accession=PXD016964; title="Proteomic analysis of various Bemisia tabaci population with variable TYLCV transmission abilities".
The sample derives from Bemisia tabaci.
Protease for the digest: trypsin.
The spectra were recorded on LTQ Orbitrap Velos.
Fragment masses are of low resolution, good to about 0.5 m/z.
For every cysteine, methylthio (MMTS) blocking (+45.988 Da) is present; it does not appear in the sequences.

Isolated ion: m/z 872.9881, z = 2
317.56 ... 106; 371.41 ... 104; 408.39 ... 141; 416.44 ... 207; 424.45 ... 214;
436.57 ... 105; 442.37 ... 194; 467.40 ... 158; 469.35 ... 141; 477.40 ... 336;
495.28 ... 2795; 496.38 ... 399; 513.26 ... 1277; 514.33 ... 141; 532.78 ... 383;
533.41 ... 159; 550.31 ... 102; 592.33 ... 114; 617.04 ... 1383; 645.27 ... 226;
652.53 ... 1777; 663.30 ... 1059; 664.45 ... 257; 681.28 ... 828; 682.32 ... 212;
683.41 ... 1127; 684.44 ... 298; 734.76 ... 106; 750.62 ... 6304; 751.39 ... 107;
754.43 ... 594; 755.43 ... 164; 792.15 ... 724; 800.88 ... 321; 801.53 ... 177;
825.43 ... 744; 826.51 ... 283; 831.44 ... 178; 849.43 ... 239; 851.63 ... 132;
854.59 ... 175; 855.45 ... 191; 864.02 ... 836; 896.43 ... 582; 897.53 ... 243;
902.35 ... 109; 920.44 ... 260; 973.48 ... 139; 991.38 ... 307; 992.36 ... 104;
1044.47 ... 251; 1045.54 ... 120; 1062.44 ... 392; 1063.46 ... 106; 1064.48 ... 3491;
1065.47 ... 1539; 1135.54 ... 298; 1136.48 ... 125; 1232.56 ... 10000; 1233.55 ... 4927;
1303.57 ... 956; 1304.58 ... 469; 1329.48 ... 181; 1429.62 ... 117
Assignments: 683.41 = y7+, 754.43 = y8+ +A, 825.43 = y9+ +A, 896.43 = y10+ +A, 1064.48 = y12+ +PA, 532.78 = y12++, 1135.54 = y13+ +A, 1232.56 = y14+ +P, 617.04 = y14++, 1303.57 = y15+ +A, 652.53 = y15++, 750.62 = y17++ +PV, 800.88 = y18++ +T, 513.26 = b6+, 681.28 = b8+ +PA, 849.43 = b10+ +PA, 920.44 = b11+ +A, 991.38 = b12+ +A, 1062.44 = b13+ +A, 495.28 = b6-H2O+, 663.30 = b8-H2O+, 1044.47 = b13-H2O+, 864.02 = p-H2O++, 496.38 = b6-H2O+ 13C, 514.33 = b6+ 13C, 664.45 = b8-H2O+ 13C, 682.32 = b8+ 13C, 684.44 = y7+ 13C, 755.43 = y8+ 13C, 826.51 = y9+ 13C, 897.53 = y10+ 13C, 992.36 = b12+ 13C, 1045.54 = b13-H2O+ 13C, 1063.46 = b13+ 13C, 1065.47 = y12+ 13C, 1136.48 = y13+ 13C, 1233.55 = y14+ 13C, 1304.58 = y15+ 13C
Proposed peptide: SGTPVAPAPAAAAPAVVAAR [near certain]
Modifications: none; Formula: C77H129N23O23; Monoisotopic mass: 1743.9632 Da; Precursor error: -0.9 ppm; Matched intensity: 91%; Taxon: Bemisia tabaci; Precursor neutral mass: 1743.962 Da; Residues the ladder does not order: S1-G2, P4-V5, P9-A10, P14-R20